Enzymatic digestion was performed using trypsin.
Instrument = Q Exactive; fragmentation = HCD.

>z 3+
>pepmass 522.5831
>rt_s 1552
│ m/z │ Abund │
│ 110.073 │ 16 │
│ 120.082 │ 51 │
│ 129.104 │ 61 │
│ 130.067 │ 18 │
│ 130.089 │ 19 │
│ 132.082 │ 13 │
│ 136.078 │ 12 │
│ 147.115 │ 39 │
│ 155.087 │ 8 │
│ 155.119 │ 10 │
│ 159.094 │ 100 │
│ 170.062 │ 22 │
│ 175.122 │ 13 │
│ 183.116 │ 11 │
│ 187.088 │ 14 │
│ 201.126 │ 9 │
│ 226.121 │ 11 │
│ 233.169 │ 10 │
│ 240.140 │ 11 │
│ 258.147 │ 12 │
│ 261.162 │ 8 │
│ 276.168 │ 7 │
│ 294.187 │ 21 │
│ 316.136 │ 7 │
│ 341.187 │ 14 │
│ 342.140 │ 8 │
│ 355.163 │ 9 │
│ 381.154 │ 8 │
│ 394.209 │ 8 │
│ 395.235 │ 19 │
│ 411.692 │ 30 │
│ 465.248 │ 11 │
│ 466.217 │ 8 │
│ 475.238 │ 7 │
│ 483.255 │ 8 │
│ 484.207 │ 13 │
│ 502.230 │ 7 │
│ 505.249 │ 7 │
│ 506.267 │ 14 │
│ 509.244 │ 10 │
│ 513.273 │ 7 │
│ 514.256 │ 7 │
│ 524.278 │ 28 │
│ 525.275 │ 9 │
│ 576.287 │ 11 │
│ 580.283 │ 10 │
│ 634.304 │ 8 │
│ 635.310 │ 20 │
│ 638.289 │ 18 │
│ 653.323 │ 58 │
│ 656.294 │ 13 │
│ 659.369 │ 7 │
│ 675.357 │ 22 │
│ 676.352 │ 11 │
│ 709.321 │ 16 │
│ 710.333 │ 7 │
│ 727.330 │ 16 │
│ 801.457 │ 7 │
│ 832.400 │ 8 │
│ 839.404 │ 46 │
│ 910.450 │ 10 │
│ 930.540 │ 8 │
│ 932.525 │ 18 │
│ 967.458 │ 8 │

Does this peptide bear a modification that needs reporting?
No modifications to list.

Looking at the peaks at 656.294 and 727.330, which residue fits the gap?
With a residue mass of 71.037, alanine (A) matches the gap of 71.036.

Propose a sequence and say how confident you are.
EKDEPGAWEETFK, very strong

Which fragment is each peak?
120.082	imm. F
129.104	y(1)-H2O
130.089	y(1)-NH3
147.115	y(1)
159.094	imm. W
187.088	b(3)²⁺
226.121	int PGA
240.140	b(2)-H2O
258.147	b(2)
294.187	y(2)
355.163	b(3)-H2O
395.235	y(3)
411.692	y(6)-NH3²⁺
475.238	y(8)-H2O²⁺
484.207	b(4)-H2O
506.267	y(4)-H2O
524.278	y(4)
635.310	y(5)-H2O
638.289	b(6)-H2O
653.323	y(5)
656.294	b(6)
709.321	b(7)-H2O
710.333	y(12)-NH3²⁺
727.330	b(7)
839.404	y(6)
910.450	y(7)
967.458	y(8)

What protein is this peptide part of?
Neutral alpha-glucosidase AB (GANAB, Q14697), residues 219 to 231.